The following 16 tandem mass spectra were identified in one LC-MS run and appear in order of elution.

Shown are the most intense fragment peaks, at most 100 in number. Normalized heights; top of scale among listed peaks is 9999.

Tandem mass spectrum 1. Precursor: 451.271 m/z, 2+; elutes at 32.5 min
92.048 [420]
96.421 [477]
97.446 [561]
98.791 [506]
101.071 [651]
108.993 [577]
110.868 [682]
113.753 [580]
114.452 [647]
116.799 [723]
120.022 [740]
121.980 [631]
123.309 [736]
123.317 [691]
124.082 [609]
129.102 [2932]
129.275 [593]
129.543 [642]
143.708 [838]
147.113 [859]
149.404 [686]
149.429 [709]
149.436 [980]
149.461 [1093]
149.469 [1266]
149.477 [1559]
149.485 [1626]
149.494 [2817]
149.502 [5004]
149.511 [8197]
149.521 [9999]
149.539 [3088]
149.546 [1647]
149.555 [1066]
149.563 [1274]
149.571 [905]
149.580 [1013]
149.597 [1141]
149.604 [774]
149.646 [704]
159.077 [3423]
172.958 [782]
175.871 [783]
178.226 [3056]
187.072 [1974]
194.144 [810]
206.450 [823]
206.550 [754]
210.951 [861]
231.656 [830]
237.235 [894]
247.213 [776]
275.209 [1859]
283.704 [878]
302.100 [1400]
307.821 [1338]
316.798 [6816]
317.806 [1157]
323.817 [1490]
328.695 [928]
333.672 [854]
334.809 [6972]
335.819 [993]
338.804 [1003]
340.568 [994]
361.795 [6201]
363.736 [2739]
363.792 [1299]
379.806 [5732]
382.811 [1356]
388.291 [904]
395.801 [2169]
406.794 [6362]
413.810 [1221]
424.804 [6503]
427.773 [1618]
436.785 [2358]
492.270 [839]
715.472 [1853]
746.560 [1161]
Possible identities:
- DADIVIKK, 90%
Share of listed intensity explained: 10%; Cleavages seen: 5 of 7; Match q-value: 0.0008; Order taken from the database: D1-A2, I4-V5
Interpreted peaks: y1-H2O at 129.102, y1 at 147.113, a2 at 159.077, b2 at 187.072, y2 at 275.209, b3 at 302.100, y3 at 388.291, y6 at 715.472

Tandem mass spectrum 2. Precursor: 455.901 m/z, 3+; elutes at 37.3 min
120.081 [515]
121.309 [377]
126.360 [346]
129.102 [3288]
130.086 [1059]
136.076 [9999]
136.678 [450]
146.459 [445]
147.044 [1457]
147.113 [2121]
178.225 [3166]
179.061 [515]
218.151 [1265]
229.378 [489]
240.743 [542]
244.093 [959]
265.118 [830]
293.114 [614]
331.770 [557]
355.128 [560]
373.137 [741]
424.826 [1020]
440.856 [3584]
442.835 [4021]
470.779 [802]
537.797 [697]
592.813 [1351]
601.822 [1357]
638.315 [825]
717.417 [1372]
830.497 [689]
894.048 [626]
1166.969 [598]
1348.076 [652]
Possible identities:
- YEDQIKEEIAK, 99%
Share of listed intensity explained: 56%; Cleavages seen: 6 of 10; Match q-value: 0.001; Order taken from the database: D3-Q4, K6-I9
Interpreted peaks: y1-H2O at 129.102, y1-NH3 at 130.086, Y immonium at 136.076, y1 at 147.113, y2 at 218.151, DQ internal at 244.093, a2 at 265.118, b2 at 293.114, EDQ-H2O internal at 355.128, EDQ internal at 373.137, y8-H2O^2 at 470.779, y10-H2O^2 at 592.813, y10^2 at 601.822, y6 at 717.417, y7 at 830.497

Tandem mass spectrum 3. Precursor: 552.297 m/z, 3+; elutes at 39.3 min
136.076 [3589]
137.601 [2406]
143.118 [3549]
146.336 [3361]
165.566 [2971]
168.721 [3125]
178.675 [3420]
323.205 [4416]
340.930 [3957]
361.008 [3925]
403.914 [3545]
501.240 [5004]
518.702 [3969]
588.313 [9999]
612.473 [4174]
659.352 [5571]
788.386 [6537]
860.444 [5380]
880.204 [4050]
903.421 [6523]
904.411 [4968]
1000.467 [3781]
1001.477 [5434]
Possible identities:
- LKNVVTPDEANEAVR, 90%
Share of listed intensity explained: 31%; Cleavages seen: 5 of 14; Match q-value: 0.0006; Order taken from the database: L1-T6, N11-R15
Interpreted peaks: y5 at 588.313, y6 at 659.352, y7 at 788.386, y8 at 903.421, y9 at 1000.467

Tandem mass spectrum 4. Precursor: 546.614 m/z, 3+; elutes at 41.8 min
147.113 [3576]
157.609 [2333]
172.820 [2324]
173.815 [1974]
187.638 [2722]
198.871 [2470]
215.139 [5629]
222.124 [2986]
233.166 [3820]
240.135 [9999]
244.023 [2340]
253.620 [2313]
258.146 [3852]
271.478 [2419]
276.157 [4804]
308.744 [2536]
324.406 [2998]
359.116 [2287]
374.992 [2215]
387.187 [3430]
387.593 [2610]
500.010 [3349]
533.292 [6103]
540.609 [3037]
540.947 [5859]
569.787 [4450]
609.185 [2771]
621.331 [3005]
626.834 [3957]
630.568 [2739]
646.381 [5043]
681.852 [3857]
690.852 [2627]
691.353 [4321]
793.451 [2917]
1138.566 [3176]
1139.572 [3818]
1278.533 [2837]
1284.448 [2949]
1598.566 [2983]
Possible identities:
- EKELTDEFIKEEK, 99%
Share of listed intensity explained: 55%; Cleavages seen: 8 of 12; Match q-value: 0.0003; Order taken from the database: E1-K2, T5-E7, K10-E11
Interpreted peaks: y1 at 147.113, LT internal at 215.139, b2-H2O at 240.135, b2 at 258.146, y2 at 276.157, b3 at 387.187, y4 at 533.292, parent-H2O^3 at 540.609, parent-NH3^3 at 540.947, y9^2 at 569.787, y5 at 646.381, b11^2 at 681.852, y11^2 at 690.852, y11^2+i at 691.353, y6 at 793.451, y9 at 1138.566, y9+i at 1139.572

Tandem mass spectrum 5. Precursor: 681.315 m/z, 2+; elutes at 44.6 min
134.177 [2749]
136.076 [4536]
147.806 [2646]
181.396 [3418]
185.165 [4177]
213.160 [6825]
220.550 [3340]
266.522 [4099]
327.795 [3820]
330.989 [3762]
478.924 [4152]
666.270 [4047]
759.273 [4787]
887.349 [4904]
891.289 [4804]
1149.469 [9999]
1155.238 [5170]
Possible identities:
- VLYVQC(cam)EYC(cam)K, 90%
Share of listed intensity explained: 46%; Cleavages seen: 3 of 9; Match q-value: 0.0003; Order taken from the database: V1-L2, Y3-V4, C6-K10
Interpreted peaks: Y immonium at 136.076, a2 at 185.165, b2 at 213.160, y5 at 759.273, y6 at 887.349, y8 at 1149.469

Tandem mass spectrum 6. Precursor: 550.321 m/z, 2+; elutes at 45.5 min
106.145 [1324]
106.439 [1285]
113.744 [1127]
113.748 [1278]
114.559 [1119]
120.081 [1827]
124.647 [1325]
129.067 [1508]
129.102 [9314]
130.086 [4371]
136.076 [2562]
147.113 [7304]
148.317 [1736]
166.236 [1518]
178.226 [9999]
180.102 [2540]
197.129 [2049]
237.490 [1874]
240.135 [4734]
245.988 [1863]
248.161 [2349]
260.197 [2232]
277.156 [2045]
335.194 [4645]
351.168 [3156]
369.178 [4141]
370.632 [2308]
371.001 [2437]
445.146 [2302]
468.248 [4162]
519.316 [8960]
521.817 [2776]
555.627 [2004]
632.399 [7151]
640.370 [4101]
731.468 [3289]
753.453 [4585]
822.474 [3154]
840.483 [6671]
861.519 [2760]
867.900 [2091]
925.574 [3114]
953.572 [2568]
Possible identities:
- (pyro)-QKEVIAISTK, 99%
Share of listed intensity explained: 44%; Cleavages seen: 7 of 9; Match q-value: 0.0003; Order taken from the database: Q1-K2, A6-I7
Interpreted peaks: y1-H2O at 129.102, y1-NH3 at 130.086, y1 at 147.113, b2 at 240.135, y2 at 248.161, y3 at 335.194, b3-H2O at 351.168, b3 at 369.178, b4 at 468.248, y5 at 519.316, y6 at 632.399, y7 at 731.468

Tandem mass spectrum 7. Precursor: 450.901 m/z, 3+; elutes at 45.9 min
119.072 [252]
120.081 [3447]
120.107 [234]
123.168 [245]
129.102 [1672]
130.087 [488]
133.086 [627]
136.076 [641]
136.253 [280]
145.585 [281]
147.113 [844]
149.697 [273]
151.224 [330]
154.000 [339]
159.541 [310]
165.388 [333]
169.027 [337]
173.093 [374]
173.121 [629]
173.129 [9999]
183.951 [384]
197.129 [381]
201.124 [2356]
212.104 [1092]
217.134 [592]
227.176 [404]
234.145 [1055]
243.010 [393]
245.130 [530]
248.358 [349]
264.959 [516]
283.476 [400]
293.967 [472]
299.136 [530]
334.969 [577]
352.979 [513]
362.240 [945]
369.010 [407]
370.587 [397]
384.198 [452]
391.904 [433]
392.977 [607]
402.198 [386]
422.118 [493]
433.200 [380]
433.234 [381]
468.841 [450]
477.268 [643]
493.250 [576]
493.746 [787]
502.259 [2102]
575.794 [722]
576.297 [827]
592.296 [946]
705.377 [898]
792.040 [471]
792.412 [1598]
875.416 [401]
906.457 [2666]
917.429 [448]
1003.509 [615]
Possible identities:
- SIFPNSLDDKSK, 99%
Share of listed intensity explained: 71%; Cleavages seen: 10 of 11; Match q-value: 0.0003; Order taken from the database: S1-I2
Interpreted peaks: F immonium at 120.081, y1-H2O at 129.102, y1-NH3 at 130.087, y1 at 147.113, a2 at 173.129, b2 at 201.124, PN internal at 212.104, FP-CO internal at 217.134, y2 at 234.145, FP internal at 245.130, PNS internal at 299.136, y3 at 362.240, y10^3 at 384.198, y4 at 477.268, y9-H2O^2 at 493.250, y9-NH3^2 at 493.746, y9^2 at 502.259, y10^2 at 575.794, y10^2+i at 576.297, y5 at 592.296, y6 at 705.377, y7 at 792.412, y8 at 906.457, y9 at 1003.509

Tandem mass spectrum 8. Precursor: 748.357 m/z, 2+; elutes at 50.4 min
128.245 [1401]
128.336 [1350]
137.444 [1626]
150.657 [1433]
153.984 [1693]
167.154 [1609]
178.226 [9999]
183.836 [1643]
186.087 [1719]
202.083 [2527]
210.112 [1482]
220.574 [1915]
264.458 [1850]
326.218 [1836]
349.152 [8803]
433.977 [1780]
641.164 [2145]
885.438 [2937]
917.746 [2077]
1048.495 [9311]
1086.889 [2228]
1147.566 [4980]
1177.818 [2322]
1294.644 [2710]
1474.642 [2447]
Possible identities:
- NSFVYSSYSSLNK, 90%
Share of listed intensity explained: 42%; Cleavages seen: 4 of 12; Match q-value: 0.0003; Order taken from the database: N1-S2, S6-K13
Interpreted peaks: b2 at 202.083, b3 at 349.152, y8 at 885.438, y9 at 1048.495, y10 at 1147.566, y11 at 1294.644

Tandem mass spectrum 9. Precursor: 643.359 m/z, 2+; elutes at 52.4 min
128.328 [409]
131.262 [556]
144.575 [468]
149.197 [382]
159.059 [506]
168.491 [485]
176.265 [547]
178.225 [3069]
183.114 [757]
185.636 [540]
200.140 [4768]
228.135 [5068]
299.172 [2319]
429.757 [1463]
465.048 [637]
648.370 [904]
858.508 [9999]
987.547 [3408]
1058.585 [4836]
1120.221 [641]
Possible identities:
- NLAEPLSTATIR, 90%
Share of listed intensity explained: 78%; Cleavages seen: 4 of 11; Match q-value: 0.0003; Order taken from the database: N1-L2, P5-L6, S7-R12
Interpreted peaks: a2 at 200.140, b2 at 228.135, b3 at 299.172, y8^2 at 429.757, y6 at 648.370, y8 at 858.508, y9 at 987.547, y10 at 1058.585

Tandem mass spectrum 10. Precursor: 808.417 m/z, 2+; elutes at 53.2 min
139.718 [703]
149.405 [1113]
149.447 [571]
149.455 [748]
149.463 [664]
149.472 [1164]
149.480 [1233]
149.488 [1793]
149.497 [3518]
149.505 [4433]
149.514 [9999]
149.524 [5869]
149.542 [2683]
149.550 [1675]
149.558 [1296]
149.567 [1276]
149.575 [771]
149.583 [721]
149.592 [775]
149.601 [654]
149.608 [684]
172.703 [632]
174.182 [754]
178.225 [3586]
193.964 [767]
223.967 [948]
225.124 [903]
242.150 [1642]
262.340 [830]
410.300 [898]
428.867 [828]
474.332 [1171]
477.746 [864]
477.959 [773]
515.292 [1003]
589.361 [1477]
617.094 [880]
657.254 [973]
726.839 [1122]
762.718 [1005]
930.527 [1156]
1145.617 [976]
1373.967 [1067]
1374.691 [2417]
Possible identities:
- LQNDNTNNIDTILK, 90%
Share of listed intensity explained: 14%; Cleavages seen: 5 of 13; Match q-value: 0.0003; Order taken from the database: L1-Q2, N3-D4, N5-T6, N7-I9, T11-K14
Interpreted peaks: b2-NH3 at 225.124, b2 at 242.150, y4 at 474.332, y5 at 589.361, y8 at 930.527, y10 at 1145.617, y12 at 1374.691

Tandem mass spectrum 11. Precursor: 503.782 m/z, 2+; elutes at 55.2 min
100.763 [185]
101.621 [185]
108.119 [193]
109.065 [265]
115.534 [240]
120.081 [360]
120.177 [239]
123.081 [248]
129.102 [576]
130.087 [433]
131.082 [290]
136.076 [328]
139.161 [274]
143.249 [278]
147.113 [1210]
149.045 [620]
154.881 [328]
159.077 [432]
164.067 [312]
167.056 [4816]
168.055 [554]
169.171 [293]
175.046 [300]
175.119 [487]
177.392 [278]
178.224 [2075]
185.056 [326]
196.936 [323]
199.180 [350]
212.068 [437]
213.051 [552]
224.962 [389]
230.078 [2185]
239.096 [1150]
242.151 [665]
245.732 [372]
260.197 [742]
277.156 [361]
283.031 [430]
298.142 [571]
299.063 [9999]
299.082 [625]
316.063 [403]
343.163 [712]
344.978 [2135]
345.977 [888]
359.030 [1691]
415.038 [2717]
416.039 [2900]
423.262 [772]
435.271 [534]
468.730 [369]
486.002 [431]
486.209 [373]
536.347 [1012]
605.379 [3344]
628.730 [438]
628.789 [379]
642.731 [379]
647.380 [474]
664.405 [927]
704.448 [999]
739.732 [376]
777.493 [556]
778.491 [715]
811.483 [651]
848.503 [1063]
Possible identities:
- DNLQIYLK, 99%
Share of listed intensity explained: 18%; Cleavages seen: 6 of 7; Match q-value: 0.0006; Order taken from the database: D1-N2
Interpreted peaks: y1-H2O at 129.102, y1-NH3 at 130.087, Y immonium at 136.076, y1 at 147.113, b2-H2O at 212.068, b2-NH3 at 213.051, b2 at 230.078, y2 at 260.197, b3 at 343.163, y3 at 423.262, y4 at 536.347, y5-NH3 at 647.380, y5 at 664.405, y6 at 777.493
Another precursor seems to contribute: GTGSVGIIFR [z=2] - b2 at 159.077, y1 at 175.119, y3 at 435.271, y5 at 605.379, y6 at 704.448, y8 at 848.503

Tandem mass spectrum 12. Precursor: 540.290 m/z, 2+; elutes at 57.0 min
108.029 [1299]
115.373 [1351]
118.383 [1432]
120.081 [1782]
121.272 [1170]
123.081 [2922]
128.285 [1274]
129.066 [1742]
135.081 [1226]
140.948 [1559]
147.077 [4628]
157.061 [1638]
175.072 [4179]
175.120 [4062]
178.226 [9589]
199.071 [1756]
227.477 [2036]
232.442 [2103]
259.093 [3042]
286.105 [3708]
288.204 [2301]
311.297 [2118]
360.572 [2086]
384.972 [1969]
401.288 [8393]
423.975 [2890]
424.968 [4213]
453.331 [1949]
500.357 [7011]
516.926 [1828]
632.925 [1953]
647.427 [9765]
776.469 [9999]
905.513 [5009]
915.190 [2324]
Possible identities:
- SSEEFVILR, 99%
Share of listed intensity explained: 56%; Cleavages seen: 7 of 8; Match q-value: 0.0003; Order taken from the database: none
Interpreted peaks: F immonium at 120.081, a2 at 147.077, b2-H2O at 157.061, b2 at 175.072, y1 at 175.120, EE internal at 259.093, b3-H2O at 286.105, y2 at 288.204, y3 at 401.288, y4 at 500.357, y5 at 647.427, y6 at 776.469, y7 at 905.513

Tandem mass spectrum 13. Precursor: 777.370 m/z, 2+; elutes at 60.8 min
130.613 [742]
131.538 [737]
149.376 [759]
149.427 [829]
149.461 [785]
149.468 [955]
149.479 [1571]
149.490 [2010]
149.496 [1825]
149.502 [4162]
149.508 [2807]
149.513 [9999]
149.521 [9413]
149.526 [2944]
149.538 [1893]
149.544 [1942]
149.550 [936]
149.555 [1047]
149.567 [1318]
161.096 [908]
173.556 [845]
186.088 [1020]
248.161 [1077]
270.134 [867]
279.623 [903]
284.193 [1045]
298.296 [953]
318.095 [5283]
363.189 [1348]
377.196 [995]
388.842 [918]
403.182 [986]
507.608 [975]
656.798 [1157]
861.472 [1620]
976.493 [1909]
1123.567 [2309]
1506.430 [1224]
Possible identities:
- SDDIFDGNTIIDTK, 90%
Share of listed intensity explained: 19%; Cleavages seen: 6 of 13; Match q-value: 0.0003; Order taken from the database: S1-D3, G7-I11, T13-K14
Interpreted peaks: y2 at 248.161, b3 at 318.095, y3 at 363.189, y8 at 861.472, y9 at 976.493, y10 at 1123.567

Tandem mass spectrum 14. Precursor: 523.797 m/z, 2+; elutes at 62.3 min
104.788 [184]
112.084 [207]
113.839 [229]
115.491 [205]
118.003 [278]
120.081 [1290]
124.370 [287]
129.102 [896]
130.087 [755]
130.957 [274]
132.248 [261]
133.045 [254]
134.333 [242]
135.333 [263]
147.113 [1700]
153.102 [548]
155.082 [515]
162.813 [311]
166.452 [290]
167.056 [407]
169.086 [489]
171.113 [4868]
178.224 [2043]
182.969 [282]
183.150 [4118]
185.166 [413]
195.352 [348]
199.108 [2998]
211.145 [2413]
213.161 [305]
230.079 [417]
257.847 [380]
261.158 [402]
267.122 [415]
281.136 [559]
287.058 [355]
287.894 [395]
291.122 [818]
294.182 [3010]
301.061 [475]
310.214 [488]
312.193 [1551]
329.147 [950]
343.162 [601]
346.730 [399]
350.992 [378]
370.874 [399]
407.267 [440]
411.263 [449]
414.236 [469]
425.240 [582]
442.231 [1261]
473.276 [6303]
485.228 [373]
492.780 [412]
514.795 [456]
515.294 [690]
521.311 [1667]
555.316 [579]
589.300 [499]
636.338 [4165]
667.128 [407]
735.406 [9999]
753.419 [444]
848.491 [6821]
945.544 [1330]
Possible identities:
- TPIVDNLFK, 99%
Share of listed intensity explained: 79%; Cleavages seen: 8 of 8; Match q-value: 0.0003; Order taken from the database: none
Interpreted peaks: F immonium at 120.081, y1-H2O at 129.102, y1-NH3 at 130.087, y1 at 147.113, a2 at 171.113, PI-CO internal at 183.150, IV-CO internal at 185.166, b2 at 199.108, PI internal at 211.145, IV internal at 213.161, DN internal at 230.079, y4^2 at 261.158, y2 at 294.182, PIV internal at 310.214, b3 at 312.193, VDN internal at 329.147, DNL internal at 343.162, y3 at 407.267, b4 at 411.263, PIVD internal at 425.240, IVDN internal at 442.231, y8^2 at 473.276, parent-H2O^2 at 514.795, y4 at 521.311, y5 at 636.338, y6 at 735.406, b7 at 753.419, y7 at 848.491, y8 at 945.544

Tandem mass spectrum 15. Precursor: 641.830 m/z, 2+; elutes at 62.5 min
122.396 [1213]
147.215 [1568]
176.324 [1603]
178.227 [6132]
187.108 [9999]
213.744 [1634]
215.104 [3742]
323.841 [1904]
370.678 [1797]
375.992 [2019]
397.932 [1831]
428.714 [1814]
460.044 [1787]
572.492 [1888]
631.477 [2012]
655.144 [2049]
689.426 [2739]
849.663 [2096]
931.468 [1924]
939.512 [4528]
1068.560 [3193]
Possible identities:
- DVESYLNTITK, 90%
Share of listed intensity explained: 42%; Cleavages seen: 3 of 10; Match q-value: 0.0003; Order taken from the database: D1-V2, S4-Y5, L6-K11
Interpreted peaks: a2 at 187.108, b2 at 215.104, y6 at 689.426, y8 at 939.512, y9 at 1068.560

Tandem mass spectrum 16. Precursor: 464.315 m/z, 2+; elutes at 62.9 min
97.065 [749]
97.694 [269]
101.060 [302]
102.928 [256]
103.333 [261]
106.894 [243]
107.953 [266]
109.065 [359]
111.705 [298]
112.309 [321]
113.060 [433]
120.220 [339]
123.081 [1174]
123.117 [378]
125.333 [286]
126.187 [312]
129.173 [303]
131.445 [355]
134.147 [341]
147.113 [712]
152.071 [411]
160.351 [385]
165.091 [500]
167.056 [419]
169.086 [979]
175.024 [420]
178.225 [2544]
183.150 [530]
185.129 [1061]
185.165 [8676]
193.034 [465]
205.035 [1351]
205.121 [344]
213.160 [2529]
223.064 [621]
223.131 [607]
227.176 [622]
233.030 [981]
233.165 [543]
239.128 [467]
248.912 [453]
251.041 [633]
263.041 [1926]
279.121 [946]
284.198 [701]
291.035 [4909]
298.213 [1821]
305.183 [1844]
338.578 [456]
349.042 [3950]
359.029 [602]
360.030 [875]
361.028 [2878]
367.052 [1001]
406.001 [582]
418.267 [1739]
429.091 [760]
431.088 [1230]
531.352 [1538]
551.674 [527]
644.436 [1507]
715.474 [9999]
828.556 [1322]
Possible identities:
- VIALLLSAK, 99%
Share of listed intensity explained: 46%; Cleavages seen: 7 of 8; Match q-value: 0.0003; Order taken from the database: S7-A8
Interpreted peaks: y1 at 147.113, IA internal at 185.129, a2 at 185.165, b2 at 213.160, LL internal at 227.176, b3 at 284.198, IAL internal at 298.213, y3 at 305.183, y4 at 418.267, y5 at 531.352, y6 at 644.436, y7 at 715.474, y8 at 828.556

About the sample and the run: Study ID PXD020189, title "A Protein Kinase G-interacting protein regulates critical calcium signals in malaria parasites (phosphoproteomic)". The origin of the sample is Plasmodium berghei ANKA. Sample details: strain: ANKA. enzyme=trypsin. Measured on Orbitrap Fusion Lumos.